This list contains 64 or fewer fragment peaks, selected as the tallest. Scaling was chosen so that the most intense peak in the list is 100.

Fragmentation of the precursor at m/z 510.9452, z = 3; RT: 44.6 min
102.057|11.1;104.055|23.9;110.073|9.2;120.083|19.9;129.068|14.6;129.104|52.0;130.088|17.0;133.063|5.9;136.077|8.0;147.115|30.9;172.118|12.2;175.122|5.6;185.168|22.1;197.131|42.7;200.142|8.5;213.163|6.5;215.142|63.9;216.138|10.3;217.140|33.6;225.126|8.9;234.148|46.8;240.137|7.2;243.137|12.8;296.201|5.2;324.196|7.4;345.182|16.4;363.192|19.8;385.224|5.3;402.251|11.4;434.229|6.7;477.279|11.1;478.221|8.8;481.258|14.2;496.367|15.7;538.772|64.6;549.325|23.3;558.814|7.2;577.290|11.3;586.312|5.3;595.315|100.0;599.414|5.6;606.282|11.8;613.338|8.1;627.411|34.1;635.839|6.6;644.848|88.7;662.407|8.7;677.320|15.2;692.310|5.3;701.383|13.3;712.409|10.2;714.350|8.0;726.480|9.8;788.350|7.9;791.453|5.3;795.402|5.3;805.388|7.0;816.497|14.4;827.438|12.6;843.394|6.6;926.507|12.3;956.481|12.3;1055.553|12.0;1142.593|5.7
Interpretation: EIVIDRLDVDESK
P(correct): 99%
Alternative assignments: none found
Modifications: none
Bonds covered: 9 of 12
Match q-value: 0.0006
Taxon: Brochothrix thermosphacta
Precursor neutral mass: 1529.814 Da
Order taken from the database: E1-I2, R6-D8
Annotated peaks:
a1 102.06
y1-H2O 129.10
y1-NH3 130.09
y1 147.12
IV-CO internal 185.17
IV internal 213.16
a2 215.14
y2-H2O 216.14
b2-H2O 225.13
y2 234.15
b2 243.14
b3-H2O 324.20
y3-H2O 345.18
y3 363.19
IDR internal 385.22
y4 478.22
y8++ 481.26
y9++ 538.77
y5 577.29
y10-H2O++ 586.31
y10++ 595.32
y11-H2O++ 635.84
y11++ 644.85

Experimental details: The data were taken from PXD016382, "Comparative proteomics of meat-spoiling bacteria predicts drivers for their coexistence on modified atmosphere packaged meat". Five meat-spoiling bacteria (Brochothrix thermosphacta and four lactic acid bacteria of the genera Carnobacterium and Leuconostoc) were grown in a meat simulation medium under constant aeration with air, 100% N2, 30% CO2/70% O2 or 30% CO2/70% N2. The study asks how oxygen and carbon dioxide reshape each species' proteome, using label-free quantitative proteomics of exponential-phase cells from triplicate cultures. Conditions of this sample: material: bacterial cells; medium: meat simulation medium; time: exponential growth phase. The enzyme used for digestion was trypsin. For these measurements the instrument was Q Exactive HF-X and fragmentation was done by HCD.